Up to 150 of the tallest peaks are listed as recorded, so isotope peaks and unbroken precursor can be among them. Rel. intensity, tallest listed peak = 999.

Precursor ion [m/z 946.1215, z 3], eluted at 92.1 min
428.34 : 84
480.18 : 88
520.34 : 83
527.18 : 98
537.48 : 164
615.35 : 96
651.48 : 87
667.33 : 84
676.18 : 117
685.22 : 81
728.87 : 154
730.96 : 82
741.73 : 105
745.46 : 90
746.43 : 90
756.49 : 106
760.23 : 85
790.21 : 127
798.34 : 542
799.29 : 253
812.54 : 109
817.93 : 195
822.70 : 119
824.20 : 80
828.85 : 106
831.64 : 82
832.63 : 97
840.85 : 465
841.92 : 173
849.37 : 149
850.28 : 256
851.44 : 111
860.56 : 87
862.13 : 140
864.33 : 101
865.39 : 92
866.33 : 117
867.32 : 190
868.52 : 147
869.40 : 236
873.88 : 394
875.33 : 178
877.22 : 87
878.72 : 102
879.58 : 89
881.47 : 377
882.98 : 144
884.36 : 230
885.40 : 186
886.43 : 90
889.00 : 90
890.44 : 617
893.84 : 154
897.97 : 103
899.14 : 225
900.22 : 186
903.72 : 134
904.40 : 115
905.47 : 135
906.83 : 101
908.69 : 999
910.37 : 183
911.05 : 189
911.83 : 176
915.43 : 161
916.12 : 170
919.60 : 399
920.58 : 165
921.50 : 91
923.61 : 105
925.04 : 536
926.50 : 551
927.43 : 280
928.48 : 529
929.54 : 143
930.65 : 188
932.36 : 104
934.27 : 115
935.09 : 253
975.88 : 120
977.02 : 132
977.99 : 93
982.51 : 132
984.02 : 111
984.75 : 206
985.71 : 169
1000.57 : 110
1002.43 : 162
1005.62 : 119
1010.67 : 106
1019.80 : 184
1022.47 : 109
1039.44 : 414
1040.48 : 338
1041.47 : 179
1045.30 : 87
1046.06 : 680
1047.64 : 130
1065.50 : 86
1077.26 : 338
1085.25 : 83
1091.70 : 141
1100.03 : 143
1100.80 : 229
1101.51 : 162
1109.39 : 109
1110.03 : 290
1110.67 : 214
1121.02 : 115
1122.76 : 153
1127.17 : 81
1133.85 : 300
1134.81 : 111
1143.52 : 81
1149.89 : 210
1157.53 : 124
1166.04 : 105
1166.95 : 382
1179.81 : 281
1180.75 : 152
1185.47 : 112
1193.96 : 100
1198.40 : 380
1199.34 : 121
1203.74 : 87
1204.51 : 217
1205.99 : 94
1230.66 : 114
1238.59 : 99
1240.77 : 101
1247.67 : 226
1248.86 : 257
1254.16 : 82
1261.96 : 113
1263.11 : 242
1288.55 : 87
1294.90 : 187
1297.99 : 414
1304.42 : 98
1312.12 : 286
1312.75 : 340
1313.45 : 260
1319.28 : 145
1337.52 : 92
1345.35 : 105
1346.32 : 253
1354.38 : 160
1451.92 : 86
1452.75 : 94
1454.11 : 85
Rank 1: SINYC[Carbamidomethyl]ETPKFQLDTVLQNFSSDTK isolated at M+1
Confidence: very likely
Modifications: carbamidomethylation on C5; Molecular formula: C124H191N31O43S; Theoretical neutral mass: 2834.3433 Da; Explained intensity: 12%; Bonds covered: 7 of 23; Protein match: Nebulin (Neb, A0A571BF58); Residues: 393-416; Measured neutral mass: 2835.343 Da (M+1 peak)
Assignments: 798.34 y7 | 799.29 y7 M+1 | 849.37 b14++ | 899.14 b15++ | 926.50 y8 | 927.43 y8 M+1 | 984.75 y17++ | 1039.44 y9 | 1040.48 y9 M+1 | 1179.81 y20++ | 1345.35 b23++

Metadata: Source species: Mus musculus. Cleaved with trypsin. Acquired on LTQ Orbitrap Elite with CID. Fragment masses are of low resolution, good to about 0.5 m/z.